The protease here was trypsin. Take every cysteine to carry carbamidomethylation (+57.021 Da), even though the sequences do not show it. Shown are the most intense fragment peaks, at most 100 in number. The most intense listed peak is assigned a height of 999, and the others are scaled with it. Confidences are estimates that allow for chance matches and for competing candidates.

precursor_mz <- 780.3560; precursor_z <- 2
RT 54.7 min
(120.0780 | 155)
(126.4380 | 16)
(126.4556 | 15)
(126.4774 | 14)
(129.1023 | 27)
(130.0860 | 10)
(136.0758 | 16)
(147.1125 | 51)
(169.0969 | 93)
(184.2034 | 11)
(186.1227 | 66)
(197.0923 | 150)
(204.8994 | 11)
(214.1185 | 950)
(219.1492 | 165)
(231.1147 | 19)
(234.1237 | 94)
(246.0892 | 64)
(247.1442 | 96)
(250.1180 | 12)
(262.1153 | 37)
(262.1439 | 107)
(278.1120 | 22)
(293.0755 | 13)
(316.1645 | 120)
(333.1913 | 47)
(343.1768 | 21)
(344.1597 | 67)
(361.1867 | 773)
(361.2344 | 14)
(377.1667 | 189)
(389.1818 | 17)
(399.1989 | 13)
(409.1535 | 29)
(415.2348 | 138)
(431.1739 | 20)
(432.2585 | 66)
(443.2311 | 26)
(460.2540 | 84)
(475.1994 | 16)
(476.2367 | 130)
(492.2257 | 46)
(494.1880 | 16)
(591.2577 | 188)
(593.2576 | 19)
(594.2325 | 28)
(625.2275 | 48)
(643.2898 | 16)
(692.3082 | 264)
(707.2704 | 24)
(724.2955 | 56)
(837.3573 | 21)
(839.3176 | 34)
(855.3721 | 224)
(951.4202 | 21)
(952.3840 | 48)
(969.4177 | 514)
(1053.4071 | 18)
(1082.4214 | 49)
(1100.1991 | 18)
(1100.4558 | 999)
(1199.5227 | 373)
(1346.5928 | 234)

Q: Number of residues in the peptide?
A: 13 amino acid residues.

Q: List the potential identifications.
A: VNFVMNYTDVDDK
Confidence: firm, 99%

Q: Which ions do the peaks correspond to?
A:
129.1023  y1-H2O
130.0860  y1-NH3
136.0758  immonium Y
147.1125  y1
186.1227  a2
197.0923  b2-NH3
214.1185  b2
219.1492  internal FV-CO
231.1147  internal VM
246.0892  internal MN
247.1442  internal FV
250.1180  internal NY-CO
278.1120  internal NY
333.1913  a3
343.1768  b3-H2O
344.1597  b3-NH3
361.1867  b3
377.1667  y3
409.1535  internal MNY
431.1739  internal TDVD
432.2585  a4
443.2311  b4-NH3
460.2540  b4
476.2367  y4
492.2257  internal NFVM
494.1880  internal NYTD
591.2577  y5
692.3082  y6
837.3573  y7-H2O
855.3721  y7
952.3840  y8-NH3
969.4177  y8
1100.4558  y9
1199.5227  y10
1346.5928  y11

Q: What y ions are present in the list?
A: y1, y3, y4, y5, y6, y7, y8, y9, y10 and y11.

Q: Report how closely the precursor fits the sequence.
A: Since the calculated m/z is 780.3560, the error works out to +0.1 ppm.

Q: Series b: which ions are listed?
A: b2, b3 and b4.